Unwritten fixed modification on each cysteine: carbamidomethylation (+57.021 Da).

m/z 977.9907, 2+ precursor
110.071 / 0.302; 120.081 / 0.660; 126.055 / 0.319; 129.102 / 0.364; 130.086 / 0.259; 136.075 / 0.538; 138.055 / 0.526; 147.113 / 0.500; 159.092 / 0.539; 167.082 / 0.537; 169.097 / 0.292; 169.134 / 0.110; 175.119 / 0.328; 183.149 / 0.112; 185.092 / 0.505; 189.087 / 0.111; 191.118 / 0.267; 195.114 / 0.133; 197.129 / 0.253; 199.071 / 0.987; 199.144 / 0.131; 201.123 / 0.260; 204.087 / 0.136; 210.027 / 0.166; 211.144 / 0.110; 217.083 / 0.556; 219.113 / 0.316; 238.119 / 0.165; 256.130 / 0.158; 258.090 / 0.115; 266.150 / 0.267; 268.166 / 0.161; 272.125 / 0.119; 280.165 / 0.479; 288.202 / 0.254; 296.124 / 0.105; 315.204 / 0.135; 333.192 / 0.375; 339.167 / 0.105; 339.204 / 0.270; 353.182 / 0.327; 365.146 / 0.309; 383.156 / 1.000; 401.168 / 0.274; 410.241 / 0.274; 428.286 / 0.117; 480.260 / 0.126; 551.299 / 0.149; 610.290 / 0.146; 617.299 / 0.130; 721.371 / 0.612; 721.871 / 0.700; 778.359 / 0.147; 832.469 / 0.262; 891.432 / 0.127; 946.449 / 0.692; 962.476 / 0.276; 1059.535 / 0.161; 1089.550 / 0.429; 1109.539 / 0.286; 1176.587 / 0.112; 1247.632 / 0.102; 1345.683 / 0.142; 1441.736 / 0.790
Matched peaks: 147.113 y1 +K, 333.192 y2 +W, 480.260 y3 +F, 551.299 y4 +A, 832.469 y7 +PAL, 1089.550 y9 +PC, 1176.587 y10 +S, 1247.632 y11 +A, 1441.736 y13 +PP, 721.371 y13++, 217.083 b2 +(ac)-SS, 401.168 b4 +PS, 129.102 y1-H2O, 130.086 y1-NH3, 199.071 b2-H2O, 296.124 b3-H2O, 383.156 b4-H2O, 189.087 a2, 167.082 internal SP-H2O, 169.097 internal PA, 183.149 internal LP-CO, 185.092 internal SP, 191.118 internal AF-CO, 195.114 internal PP, 201.123 internal SL, 211.144 internal LP, 219.113 internal AF, 238.119 internal PAS-H2O, 256.130 internal PAS, 258.090 internal PC, 266.150 internal PPA, 272.125 internal SPS, 353.182 internal PPAS, 120.081 imm F, 159.092 imm W, 721.871 y13++ isotope
Call: (ac)-SSPSLPPASPCPALAFWK
Confidence: very high
Alternative assignments: none found
Precursor mass error: +0.5 ppm
Matched intensity: 64%
Cleavages seen: 11 of 17
Source protein: Protein MENT (MENT, Q9BUN1)
Protein's organism: Homo sapiens
Measured neutral mass: 1953.967 Da
Order not shown by the fragments: S1-S2, P3-S4, P10-C11, P12-L14

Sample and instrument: This one is from Homo sapiens. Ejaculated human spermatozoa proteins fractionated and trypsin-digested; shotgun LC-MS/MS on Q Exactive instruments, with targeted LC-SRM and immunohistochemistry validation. Sample conditions: material: ejaculated spermatozoa. The protein sample was treated with trypsin for digestion. MS2 fragmentation method: HCD.